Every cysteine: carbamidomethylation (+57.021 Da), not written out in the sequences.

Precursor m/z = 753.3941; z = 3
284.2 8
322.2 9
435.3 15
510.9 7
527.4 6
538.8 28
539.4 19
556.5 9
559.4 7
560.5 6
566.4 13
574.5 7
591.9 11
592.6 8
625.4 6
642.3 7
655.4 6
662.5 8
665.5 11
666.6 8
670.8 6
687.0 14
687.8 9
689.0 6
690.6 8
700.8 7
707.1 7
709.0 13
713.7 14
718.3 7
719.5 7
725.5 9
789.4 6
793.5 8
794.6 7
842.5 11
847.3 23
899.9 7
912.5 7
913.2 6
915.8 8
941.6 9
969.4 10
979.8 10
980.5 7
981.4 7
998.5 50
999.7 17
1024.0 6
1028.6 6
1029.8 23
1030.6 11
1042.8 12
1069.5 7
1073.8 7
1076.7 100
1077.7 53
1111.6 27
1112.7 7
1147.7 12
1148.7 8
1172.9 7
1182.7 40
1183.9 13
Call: IVEGQDAEVGLAPWQVMLFR, 0.99
Calculated mass: 2257.1565 Da
Intensity explained: 62%
Backbone bonds with an ion: 13 of 19
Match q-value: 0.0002
Neutral mass: 2257.160 Da
Assigned peaks: [(322.2, "y2"), (435.3, "y3"), (566.4, "y4"), (665.5, "y5"), (793.5, "y6"), (1076.7, "y8"), (1147.7, "y9"), (574.5, "y9++"), (709.0, "y12++"), (527.4, "b5"), (642.3, "b6"), (842.5, "b8"), (941.6, "b9"), (998.5, "b10"), (1111.6, "b11"), (556.5, "b11++"), (1182.7, "b12"), (591.9, "b12++"), (847.3, "b16++"), (912.5, "b17++"), (969.4, "b18++"), (1042.8, "b19++"), (625.4, "b6-NH3"), (980.5, "b10-H2O"), (999.7, "b10 isotope"), (1077.7, "y8 isotope"), (1112.7, "b11 isotope"), (1148.7, "y9 isotope"), (1183.9, "b12 isotope")]

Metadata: The sample comes from Ovis aries. Conditions of this sample: strain: Ile-de-France; material: granulosa cells from preovulatory follicles; fraction: gel band 1. The proteins were cleaved with trypsin. Tandem mass spectra were obtained on LTQ Orbitrap Velos. Fragment masses are of low resolution, good to about 0.5 m/z.